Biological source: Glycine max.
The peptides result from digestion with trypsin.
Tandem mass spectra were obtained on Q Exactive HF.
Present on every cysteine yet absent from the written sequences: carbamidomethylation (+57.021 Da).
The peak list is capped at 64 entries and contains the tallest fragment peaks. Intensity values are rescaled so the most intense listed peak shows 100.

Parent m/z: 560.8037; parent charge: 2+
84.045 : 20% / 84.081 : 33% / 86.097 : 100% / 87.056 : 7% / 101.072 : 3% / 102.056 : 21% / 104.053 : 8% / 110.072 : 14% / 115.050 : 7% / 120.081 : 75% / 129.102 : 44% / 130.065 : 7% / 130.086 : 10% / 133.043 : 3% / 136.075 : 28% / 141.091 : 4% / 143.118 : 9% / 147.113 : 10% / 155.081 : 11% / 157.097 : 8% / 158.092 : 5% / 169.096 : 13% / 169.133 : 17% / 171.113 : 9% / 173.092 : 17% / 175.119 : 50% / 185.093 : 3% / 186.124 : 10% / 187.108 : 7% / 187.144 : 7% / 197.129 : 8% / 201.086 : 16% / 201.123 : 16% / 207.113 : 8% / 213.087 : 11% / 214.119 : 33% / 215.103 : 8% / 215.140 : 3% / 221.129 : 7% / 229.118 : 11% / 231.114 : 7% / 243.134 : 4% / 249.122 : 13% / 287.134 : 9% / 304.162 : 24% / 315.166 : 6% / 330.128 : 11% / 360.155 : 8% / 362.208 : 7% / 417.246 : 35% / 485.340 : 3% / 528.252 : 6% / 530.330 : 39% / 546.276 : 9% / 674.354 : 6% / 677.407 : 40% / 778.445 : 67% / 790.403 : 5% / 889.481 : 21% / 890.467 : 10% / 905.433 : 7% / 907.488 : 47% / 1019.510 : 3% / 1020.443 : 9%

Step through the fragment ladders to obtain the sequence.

The 2+ precursor at m/z 560.8037 corresponds to a neutral mass of 1119.593 Da.

y series | from C-terminus | start H2O + H+ (19.018):
y1 175.119: +156.101 = R
y2 304.162: +129.043 = E
y3 417.246: +113.084 = L/I
y4 530.330: +113.084 = L/I
y6 778.445: +248.115 = possibly F + T (order not shown)
y7 907.488: +129.043 = E
From the last y ion to the whole peptide (MH+): 213.11 = possibly G + R, or N + V (order not shown)

Reading from the N-terminal end, the b series starts at a proton (1.007):
b? 115.050: +114.043 = maybe N, or G + G
b? 214.119: +99.069 = V

Sequence with mass gaps: <114.043>VE<248.115>LLER. Leu and Ile weigh the same, so both are written L.

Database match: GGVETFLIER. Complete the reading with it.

GG weighs 114.043, for the gap of 114.043.
TF weighs 248.116, for the gap of 248.115.
Peptide mass: 1119.592 Da (calculated).

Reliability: 99%
Fragment ions: 175.119 [y1], 304.162 [y2], 417.246 [y3], 530.330 [y4], 778.445 [y6], 907.488 [y7], 115.050 [b2], 214.119 [b3], 158.092 [y1-NH3], 287.134 [y2-NH3], 889.481 [y7-H2O], 890.467 [y7-NH3], 87.056 [a2], 186.124 [a3], 129.102 [internal GV-CO], 157.097 [internal GV], 201.123 [internal VE-CO], 215.140 [internal IE-CO], 221.129 [internal TF-CO], 229.118 [internal VE], 231.114 [internal TF-H2O], 243.134 [internal IE], 249.122 [internal TF], 362.208 [internal TFL], 84.045 [imm. E-H2O], 86.097 [imm. L/I], 102.056 [imm. E], 120.081 [imm. F]